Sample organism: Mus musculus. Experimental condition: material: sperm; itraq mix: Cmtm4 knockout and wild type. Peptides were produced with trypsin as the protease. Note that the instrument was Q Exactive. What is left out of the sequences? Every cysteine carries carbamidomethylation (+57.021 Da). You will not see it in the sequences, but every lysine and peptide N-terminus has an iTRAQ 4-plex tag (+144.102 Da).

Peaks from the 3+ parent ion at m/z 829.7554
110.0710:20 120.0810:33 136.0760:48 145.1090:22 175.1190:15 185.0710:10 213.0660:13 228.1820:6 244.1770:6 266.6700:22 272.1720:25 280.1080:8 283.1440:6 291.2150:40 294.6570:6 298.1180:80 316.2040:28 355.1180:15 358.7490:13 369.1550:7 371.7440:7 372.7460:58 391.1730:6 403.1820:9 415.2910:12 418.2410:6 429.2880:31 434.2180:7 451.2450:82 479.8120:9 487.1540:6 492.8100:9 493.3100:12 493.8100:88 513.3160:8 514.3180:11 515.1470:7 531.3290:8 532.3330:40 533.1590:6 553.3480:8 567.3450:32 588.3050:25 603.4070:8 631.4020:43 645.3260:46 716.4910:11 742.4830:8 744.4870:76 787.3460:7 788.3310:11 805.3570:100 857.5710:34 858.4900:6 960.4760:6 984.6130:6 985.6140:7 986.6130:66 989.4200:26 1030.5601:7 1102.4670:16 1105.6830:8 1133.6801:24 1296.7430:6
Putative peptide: KDVILQDDDVECTM[+15.9949]TEK, fairly high
Mods: oxidation on M14; Elemental formula: C95[13C]9H175N24[15N]3O38S2; Mass error: +8.0 ppm; Share of listed intensity explained: 29%; Bonds covered: 5 of 16; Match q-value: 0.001; Precursor neutral mass: 2486.244 Da
Peak identities:
* 744.4870 = b_4
* 372.7460 = b_4^2+
* 631.4020 = b_3
* 532.3330 = b_2
* 291.2150 = y_1
* 857.5710 = b_5
* 429.2880 = b_5^2+
* 316.2040 = b_3^2+
* 266.6700 = b_2^2+
* 145.1090 = cleaved tag
* 716.4910 = a_4
* 514.3180 = b_2-H2O
* 603.4070 = a_3